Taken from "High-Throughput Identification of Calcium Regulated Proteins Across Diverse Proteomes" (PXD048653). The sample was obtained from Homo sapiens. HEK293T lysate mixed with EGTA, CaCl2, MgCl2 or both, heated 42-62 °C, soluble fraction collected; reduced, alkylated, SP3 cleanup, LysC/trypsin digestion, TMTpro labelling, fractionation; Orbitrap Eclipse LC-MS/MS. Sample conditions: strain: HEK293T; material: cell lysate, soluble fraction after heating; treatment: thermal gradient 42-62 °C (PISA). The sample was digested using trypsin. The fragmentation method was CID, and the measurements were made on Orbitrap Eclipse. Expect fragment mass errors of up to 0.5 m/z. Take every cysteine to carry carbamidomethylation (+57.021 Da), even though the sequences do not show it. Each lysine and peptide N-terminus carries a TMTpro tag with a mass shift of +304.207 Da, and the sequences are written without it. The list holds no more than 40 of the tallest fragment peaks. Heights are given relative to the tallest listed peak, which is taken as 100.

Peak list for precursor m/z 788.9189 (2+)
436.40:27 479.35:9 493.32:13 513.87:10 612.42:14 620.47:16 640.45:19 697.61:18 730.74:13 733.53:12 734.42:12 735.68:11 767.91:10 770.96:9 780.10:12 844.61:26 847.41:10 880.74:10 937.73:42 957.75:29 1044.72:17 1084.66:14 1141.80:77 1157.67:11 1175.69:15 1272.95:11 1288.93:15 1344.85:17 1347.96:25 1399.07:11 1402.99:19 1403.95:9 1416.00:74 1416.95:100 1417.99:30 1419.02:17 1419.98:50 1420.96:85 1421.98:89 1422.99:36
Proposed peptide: MGFGFISMINR - 99%
Modified residues: only the fixed ones
Chemical formula: C65[13C]7H114N16[15N]2O17S2
Calculated monoisotopic mass: 1575.8226 Da
Intensity explained: 40%
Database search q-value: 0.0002
Protein match: Protein lin-28 homolog B (LIN28B, Q6ZN17)
Location: 41-51
Residues whose order the peaks leave open: none
Explained peaks: 620.47 is y5+, 733.53 is y6+, 880.74 is y7+, 937.73 is y8+, 1084.66 is y9+, 1141.80 is y10+, 436.40 is b1+, 493.32 is b2+, 640.45 is b3+, 697.61 is b4+, 844.61 is b5+, 957.75 is b6+, 1044.72 is b7+, 1175.69 is b8+, 1288.93 is b9+, 1402.99 is b10+, 1157.67 is b8-H2O+, 612.42 is a3+, 780.10 is prec-H2O++, 1403.95 is b10+ isotope